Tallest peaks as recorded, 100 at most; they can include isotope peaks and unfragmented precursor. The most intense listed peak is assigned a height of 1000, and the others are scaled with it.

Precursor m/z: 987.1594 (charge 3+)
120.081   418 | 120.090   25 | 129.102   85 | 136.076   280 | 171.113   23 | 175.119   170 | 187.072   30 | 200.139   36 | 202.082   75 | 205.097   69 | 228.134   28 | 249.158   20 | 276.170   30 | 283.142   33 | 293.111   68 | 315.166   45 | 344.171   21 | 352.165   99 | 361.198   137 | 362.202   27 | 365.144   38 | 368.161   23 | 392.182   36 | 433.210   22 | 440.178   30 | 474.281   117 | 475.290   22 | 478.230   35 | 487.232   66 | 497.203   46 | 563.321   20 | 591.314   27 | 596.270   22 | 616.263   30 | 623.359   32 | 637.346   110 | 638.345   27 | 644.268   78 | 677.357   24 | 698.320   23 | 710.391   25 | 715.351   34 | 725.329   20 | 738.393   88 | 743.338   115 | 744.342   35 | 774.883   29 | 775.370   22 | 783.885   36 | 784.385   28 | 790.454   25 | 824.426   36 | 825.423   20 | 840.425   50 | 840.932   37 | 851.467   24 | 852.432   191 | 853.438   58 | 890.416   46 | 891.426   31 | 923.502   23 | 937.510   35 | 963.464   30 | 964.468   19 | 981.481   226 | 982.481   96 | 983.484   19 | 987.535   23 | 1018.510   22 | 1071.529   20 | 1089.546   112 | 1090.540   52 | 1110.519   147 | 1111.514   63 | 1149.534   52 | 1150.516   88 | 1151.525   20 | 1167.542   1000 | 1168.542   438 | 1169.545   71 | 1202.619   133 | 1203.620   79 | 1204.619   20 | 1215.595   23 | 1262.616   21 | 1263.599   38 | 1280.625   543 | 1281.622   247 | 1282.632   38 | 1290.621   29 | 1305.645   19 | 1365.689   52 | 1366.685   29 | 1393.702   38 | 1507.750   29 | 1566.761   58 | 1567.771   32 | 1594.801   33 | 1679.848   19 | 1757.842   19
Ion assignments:
ion	m/z
y1 +R	175.119
y2 +W	361.198
y3 +L	474.281
y4 +Y	637.346
y5 +T	738.393
y6 +N	852.432
y7 +E	981.481
y8 +E	1110.519
y9 +G	1167.542
y10 +L	1280.625
y11 +I	1393.702
y12 +N	1507.750
y13 +S	1594.801
y14 +Y	1757.842
b2 +FG	205.097
b3 +F	352.165
b5 +YE	644.268
b6 +V	743.338
b7 +F	890.416
b8 +K	1018.510
b9 +A	1089.546
b10 +L	1202.619
b11 +Y	1365.689
b13 +SN	1566.761
b13^2	783.885
b14 +I	1679.848
b14^2	840.425
y2-17	344.171
y7-18	963.464
y9-18	1149.534
y9-17	1150.516
y10-18	1262.616
y10-17	1263.599
b6-18	725.329
b9-18	1071.529
b13-18^2	774.883
b13-17^2	775.370
int. LG	171.113
int. GE	187.072
int. KA	200.139
int. SN	202.082
int. NI	228.134
int. FK	276.170
int. YE	293.111
int. SNI	315.166
int. YSN	365.144
int. GFY	368.161
int. YEV	392.182
int. FYE	440.178
int. LYSN	478.230
int. GFYE	497.203
immonium F	120.081
immonium Y	136.076
y2 isotope	362.202
y4 isotope	638.345
b6 isotope	744.342
b13^2 isotope	784.385
b14^2 isotope	840.932
y6 isotope	853.438
b7 isotope	891.426
y7-18 isotope	964.468
y7 isotope	982.481
y7 2nd isotope	983.484
b9 isotope	1090.540
y8 isotope	1111.514
y9-17 isotope	1151.525
y9 isotope	1168.542
y9 2nd isotope	1169.545
b10 isotope	1203.620
b10 2nd isotope	1204.619
y10 isotope	1281.622
y10 2nd isotope	1282.632
b11 isotope	1366.685
b13 isotope	1567.771
Peptide: FGFYEVFKALYSNILGEENTYLWR
Confidence: 0.99
Other candidates: -
PTMs: none; Calculated monoisotopic mass: 2958.4592 Da; Mass error: -1.0 ppm; Explained intensity: 90%; Protein match: Solute carrier family 25 member 3 (Slc25a3, Q8VEM8); Residues: 133-156; Protein's organism: Mus musculus; Neutral mass: 2958.456 Da; Residues the ladder does not order: F1-G2, Y4-E5

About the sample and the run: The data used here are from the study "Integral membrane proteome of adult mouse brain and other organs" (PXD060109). Sample species: Mus musculus. Experimental condition: genotype: wild type; material: heart; extract: integral membrane fraction (carbonate-extracted); time: adult. Digestion: trypsin.